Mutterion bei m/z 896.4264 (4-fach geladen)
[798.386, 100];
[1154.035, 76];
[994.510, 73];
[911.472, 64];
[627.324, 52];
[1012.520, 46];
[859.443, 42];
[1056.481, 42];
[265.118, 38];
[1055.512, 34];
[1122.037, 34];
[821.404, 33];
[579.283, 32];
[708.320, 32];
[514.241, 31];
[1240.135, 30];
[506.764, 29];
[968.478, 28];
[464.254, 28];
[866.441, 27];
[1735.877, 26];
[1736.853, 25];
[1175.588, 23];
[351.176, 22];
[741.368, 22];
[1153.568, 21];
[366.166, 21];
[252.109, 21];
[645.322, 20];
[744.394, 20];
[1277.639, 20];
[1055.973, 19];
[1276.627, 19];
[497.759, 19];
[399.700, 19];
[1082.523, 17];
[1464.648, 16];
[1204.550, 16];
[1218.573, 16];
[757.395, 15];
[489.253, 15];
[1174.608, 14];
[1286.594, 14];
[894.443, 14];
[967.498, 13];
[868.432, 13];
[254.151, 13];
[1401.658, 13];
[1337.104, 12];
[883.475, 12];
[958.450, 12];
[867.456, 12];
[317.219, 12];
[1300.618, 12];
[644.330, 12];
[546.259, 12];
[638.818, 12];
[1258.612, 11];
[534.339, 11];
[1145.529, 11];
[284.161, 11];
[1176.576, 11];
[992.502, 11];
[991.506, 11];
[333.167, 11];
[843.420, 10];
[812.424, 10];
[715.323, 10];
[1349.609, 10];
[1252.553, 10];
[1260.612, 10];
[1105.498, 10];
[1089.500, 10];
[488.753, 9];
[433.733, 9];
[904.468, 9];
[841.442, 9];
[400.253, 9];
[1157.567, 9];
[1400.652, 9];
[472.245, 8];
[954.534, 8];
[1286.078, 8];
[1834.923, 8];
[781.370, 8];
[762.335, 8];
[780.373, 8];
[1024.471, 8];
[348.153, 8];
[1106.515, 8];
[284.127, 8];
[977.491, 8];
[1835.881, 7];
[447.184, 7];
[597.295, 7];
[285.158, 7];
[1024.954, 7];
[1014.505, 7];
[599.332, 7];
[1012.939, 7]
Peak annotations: [(252.109, "b2"), (265.118, "internal-TY"), (284.161, "internal-PVS"), (317.219, "y3"), (333.167, "b3-H2O"), (348.153, "internal-TYT-H2O"), (351.176, "b3"), (366.166, "internal-TYT"), (399.700, "b7(2+)"), (400.253, "y4-CH4SO"), (464.254, "y4"), (497.759, "b9-H2O(2+)"), (506.764, "b9(2+)"), (514.241, "b4"), (579.283, "y5"), (599.332, "a5"), (627.324, "b5"), (638.818, "b11(2+)"), (708.320, "y6"), (741.368, "b6"), (780.373, "b7-H2O"), (781.370, "b7-NH3"), (798.386, "b7"), (821.404, "y7"), (883.475, "a8"), (894.443, "b8-NH3"), (911.472, "b8"), (968.478, "y8"), (991.506, "y9-CH4SO"), (992.502, "y9-CH4SO+i"), (994.510, "b9-H2O"), (1012.520, "b9"), (1055.512, "y9"), (1055.973, "y18(2+)"), (1056.481, "y18(2+)+i"), (1089.500, "b28(3+)"), (1105.498, "y19(2+)"), (1122.037, "y20-CH4SO(2+)"), (1145.529, "y20-NH3(2+)"), (1154.035, "y20(2+)"), (1157.567, "b10-H2O"), (1175.588, "b10"), (1204.550, "y21(2+)"), (1218.573, "y10"), (1258.612, "b11-H2O"), (1276.627, "b11"), (1277.639, "b11+i"), (1286.078, "y22(2+)"), (1349.609, "y11"), (1464.648, "y12")]
Candidate sequences:
1. HNVYINGITYTPVSSTNEKDMYSFLEDM[Oxidation]GLK (firm, 99%)
Elemental formula: C158H240N38O53S2; Precursor mass error: +2.0 ppm; Cleavages seen: 22 of 30; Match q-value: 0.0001; From protein: Alpha-2-macroglobulin (A2M, P01023); Residues: 646-676; Protein's organism: Homo sapiens

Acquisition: The specimen is from Homo sapiens. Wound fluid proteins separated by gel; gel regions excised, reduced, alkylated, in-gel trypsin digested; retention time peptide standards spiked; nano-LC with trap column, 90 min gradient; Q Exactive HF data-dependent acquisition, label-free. Proteins were subjected to digestion with trypsin. The instrument used was Q Exactive HF.